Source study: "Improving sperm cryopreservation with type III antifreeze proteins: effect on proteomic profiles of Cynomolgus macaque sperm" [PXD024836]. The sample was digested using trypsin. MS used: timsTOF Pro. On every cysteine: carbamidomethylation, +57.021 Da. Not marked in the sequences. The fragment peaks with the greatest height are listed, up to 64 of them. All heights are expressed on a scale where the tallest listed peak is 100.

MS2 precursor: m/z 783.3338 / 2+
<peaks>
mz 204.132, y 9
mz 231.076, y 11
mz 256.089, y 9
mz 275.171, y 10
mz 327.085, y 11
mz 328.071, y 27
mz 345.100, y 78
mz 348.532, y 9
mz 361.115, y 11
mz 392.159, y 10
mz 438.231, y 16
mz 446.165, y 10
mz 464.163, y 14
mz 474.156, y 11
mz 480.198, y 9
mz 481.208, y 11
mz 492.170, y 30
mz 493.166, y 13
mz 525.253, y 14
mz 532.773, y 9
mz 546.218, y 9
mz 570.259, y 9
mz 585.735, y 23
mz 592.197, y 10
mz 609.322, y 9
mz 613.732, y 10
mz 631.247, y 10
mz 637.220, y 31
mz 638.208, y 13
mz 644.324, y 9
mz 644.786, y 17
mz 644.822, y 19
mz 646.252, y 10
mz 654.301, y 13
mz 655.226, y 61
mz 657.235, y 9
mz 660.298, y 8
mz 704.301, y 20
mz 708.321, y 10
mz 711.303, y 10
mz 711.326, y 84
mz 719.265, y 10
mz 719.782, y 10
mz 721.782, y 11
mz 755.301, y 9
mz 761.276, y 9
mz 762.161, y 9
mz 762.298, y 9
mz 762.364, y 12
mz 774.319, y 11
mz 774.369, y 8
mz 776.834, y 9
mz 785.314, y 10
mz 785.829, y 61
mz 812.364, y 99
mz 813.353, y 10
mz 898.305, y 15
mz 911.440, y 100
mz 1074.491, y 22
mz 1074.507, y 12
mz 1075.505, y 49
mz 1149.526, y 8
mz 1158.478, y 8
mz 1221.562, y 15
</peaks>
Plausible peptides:
1. DNDFYVTGESYAGK (99%)
Mods: none | Formula: C69H96N16O26 | Mass error: -9.7 ppm | Share of listed intensity explained: 53% | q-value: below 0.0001 | Neutral mass: 1564.653 Da | Residues whose order the peaks leave open: D1-D3, G13-K14
Annotated peaks:
y2 204.132
y3 275.171
b3-H2O 327.085
b3-NH3 328.071
b3 345.100
y4 438.231
b4-H2O 474.156
b4 492.170
y5 525.253
b5-H2O 637.220
b5-NH3 638.208
y6 654.301
b5 655.226
y12-NH3++ 660.298
y7 711.326
precursor-H2O++ 774.319
y8 812.364
y9 911.440
y10 1074.507
y11 1221.562